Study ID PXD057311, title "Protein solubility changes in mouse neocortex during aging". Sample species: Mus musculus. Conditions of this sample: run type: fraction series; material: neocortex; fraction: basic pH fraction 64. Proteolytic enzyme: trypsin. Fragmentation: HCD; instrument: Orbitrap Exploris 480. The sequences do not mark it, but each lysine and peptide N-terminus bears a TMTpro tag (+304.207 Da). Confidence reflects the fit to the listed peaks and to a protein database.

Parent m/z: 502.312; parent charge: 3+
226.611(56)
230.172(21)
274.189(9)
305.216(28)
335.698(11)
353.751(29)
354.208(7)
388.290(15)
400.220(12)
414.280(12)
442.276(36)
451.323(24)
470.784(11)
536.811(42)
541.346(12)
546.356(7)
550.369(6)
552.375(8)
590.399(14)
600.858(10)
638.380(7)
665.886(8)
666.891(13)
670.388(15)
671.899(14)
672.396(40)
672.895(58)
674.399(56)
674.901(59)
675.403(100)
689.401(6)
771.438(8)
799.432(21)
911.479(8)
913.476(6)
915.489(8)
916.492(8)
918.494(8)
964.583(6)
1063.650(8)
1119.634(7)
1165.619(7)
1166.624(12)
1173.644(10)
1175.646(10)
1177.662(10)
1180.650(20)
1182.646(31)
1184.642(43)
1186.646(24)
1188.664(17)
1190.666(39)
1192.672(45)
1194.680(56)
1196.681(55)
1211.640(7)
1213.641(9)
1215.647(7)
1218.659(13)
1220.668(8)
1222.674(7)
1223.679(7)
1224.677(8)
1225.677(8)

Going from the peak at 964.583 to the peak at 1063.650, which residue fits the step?
Between the peaks lies a gap of 99.067, matching valine (V), for which the residue mass is 99.068.

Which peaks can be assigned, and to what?
442.28 = b1 | 353.75 = y3^2 | 305.22 = cleaved tag | 451.32 = y1 | 799.43 = b4 | 670.39 = b3 | 590.40 = y2-NH3 | 414.28 = a1 | 400.22 = b4^2 | 541.35 = b2 | 335.70 = b3^2 | 771.44 = a4 | 1063.65 = y6 | 964.58 = y5

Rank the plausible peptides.
HVEEVRK [98%]

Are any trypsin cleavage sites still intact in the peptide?
Yes, 1: after R6.

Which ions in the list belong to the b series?
b1, b2, b3 and b4.

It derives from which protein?
Stathmin (Stmn1, P54227), residues 129 to 135.

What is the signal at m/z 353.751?
The ion y3^2 accounts for m/z 353.751: the last 3 residues (VRK), charge 2+.